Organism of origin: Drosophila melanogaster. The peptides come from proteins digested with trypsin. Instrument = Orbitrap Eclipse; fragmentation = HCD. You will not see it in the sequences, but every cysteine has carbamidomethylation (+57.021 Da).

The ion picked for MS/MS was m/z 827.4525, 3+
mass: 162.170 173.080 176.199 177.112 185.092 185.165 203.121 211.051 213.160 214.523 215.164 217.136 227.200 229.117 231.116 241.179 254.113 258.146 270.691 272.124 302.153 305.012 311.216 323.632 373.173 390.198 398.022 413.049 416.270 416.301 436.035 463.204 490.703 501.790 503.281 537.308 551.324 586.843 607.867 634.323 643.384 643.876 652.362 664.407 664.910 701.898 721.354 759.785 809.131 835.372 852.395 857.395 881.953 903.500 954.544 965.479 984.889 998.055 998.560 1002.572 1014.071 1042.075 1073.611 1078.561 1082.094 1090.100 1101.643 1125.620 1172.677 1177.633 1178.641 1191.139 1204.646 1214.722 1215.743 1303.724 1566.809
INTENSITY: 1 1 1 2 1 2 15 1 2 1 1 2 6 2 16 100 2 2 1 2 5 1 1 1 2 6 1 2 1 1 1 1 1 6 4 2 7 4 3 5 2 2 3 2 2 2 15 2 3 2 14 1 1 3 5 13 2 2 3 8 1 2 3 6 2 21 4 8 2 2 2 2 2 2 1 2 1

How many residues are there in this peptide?
23 amino acid residues.

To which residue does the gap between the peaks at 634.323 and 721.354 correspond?
The match is serine (S): gap 87.031, residue mass 87.032.

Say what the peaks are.
y3	390.198
y4	503.281
y5	634.323
y6	721.354
y7	852.395
y8	965.479
y9	1078.561
y10	1177.633
y17++	954.544
y18++	998.055
y20++	1090.100
y21++	1125.620
y22++	1191.139
b2	231.116
b3	302.153
b12	1204.646
b13	1303.724
b13++	652.362
b14++	701.898
y2-H2O	258.146
y3-NH3	373.173
y7-NH3	835.372
a2	203.121
int. PS	185.092
int. IV-CO	185.165
int. IV	213.160
int. PSS-H2O	254.113
int. PSS	272.124
int. LMSM	463.204
y18++ 13C	998.560
y10 13C	1178.641

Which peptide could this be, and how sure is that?
VMAPSSPPRPAIVVLLMSMINEK (confident)

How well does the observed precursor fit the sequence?
That is an error of -0.3 ppm, since the calculated m/z is 827.4528.

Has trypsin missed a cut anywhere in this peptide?
Zero.

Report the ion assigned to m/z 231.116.
The m/z 231.116 peak is b2, meaning the first 2 residues (VM), charge 1+.

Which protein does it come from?
General vesicular transport factor p115 (p115, Q9W3N6), residues 359 to 381; number of other genes with the same peptide: 1.